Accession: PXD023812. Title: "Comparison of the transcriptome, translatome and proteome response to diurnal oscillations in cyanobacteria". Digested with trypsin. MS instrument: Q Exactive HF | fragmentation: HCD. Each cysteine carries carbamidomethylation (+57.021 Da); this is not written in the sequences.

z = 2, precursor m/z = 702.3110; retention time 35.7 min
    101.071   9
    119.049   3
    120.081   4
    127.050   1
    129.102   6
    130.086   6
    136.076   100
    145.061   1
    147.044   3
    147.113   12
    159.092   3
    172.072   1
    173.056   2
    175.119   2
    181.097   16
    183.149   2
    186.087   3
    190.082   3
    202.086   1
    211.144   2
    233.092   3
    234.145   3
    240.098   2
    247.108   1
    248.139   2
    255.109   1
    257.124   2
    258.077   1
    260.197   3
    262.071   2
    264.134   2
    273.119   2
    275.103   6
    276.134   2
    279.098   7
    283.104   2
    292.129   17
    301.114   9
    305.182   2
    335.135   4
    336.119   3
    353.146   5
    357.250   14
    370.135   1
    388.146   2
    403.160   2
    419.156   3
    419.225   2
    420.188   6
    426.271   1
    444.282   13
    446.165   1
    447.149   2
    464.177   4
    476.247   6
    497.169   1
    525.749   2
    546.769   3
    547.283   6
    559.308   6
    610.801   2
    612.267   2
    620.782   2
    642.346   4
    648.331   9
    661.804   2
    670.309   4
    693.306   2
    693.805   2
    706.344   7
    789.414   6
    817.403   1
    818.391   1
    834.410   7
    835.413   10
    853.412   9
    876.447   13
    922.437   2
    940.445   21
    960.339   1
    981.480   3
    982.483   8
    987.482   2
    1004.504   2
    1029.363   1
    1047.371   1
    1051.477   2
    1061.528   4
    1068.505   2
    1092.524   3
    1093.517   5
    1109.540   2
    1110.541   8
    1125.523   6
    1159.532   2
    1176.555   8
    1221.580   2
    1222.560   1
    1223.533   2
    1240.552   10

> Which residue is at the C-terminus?
Lysine (K)

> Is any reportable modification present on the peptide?
Yes. Mods: deamidation on N2 and oxidation on M7.

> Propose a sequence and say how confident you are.
YN[Deamidated]GQSFM[Oxidation]DSPLK [very high, 99%]

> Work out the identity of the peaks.
imm Y	136.076
y8+	940.445
y3+	357.250
y4+	444.282
y8-CH4SO+	876.447
y1+	147.113
y11+	1240.552
y7+	853.412
imm Q	101.071
N[Deamidated]GQ internal	301.114
y11-CH4SO+	1176.555
b2+	279.098
y6+	706.344
y1-H2O+	129.102
y7-CH4SO+	789.414
y5+	559.308
y1-NH3+	130.086
y10+	1125.523
GQSF internal	420.188
imm F	120.081
y6-CH4SO+	642.346
precursor-CH4SO++	670.309
b4+	464.177
y10-CH4SO+	1061.528
b3+	336.119
GQ internal	186.087
y2+	260.197
precursor-H2O++ M+1	693.805
y9+	1068.505
y11-NH3++	612.267
b2-NH3+	262.071
precursor-H2O++	693.306
b4-NH3+	447.149
y9-CH4SO+	1004.504
y9-H2O++	525.749
N[Deamidated]G internal	173.056
GQS internal	273.119
y9-NH3+	1051.477
y11-NH3+	1223.533
PL-CO internal	183.149
PL internal	211.144
N[Deamidated]GQS internal	388.146
y11++	620.782
y8-H2O+	922.437
b8+	960.339
b9+	1047.371
N[Deamidated]G-CO internal	145.061
b9-H2O+	1029.363
b4-H2O+	446.165
GQS-H2O internal	255.109
SFM[Oxidation]D internal	497.169
y4-H2O+	426.271

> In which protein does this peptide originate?
RNA-binding protein (slr0193, Q55765), residues 65 to 76.

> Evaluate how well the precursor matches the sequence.
The m/z calculates to 702.3110, so the error is 0.0 ppm.

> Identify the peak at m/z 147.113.
Identity of m/z 147.113: y1+ - the last residue (K), charge 1+.